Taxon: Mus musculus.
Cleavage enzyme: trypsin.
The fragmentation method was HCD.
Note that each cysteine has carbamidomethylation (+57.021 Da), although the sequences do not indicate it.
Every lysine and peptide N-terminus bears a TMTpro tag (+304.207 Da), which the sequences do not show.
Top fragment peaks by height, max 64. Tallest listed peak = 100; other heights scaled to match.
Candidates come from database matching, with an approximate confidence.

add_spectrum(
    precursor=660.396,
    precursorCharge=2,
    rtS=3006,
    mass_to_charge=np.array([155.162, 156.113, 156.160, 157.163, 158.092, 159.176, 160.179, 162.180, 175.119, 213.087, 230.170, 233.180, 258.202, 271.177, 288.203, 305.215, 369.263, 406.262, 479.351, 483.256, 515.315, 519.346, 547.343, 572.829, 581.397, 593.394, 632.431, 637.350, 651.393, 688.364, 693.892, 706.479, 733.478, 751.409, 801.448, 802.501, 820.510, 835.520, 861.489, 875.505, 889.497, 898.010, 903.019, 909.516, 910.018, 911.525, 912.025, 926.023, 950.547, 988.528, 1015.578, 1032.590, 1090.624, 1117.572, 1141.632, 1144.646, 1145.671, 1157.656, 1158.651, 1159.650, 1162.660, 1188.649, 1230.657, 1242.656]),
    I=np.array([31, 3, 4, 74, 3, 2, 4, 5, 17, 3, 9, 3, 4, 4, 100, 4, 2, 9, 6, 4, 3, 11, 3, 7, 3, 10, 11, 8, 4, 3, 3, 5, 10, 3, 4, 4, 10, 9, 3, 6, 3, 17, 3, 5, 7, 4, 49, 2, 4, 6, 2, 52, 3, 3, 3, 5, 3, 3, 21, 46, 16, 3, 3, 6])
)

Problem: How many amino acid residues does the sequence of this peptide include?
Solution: The peptide has 9 residues.

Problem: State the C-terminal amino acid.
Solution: R (arginine).

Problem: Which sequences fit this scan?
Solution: TILTSPDLR
Probability correct: 99%

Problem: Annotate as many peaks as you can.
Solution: 175.119 y1; 288.203 y2; 688.364 y6; 801.448 y7; 406.262 b1; 519.346 b2; 632.431 b3; 733.478 b4; 820.510 b5; 1032.590 b7; 1145.671 b8; 158.092 y1-NH3; 271.177 y2-NH3; 483.256 y4-NH3; 802.501 b5-H2O; 651.393 parent-H2O^2; 305.215 cleaved tag

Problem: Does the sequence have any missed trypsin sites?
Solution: Zero missed sites.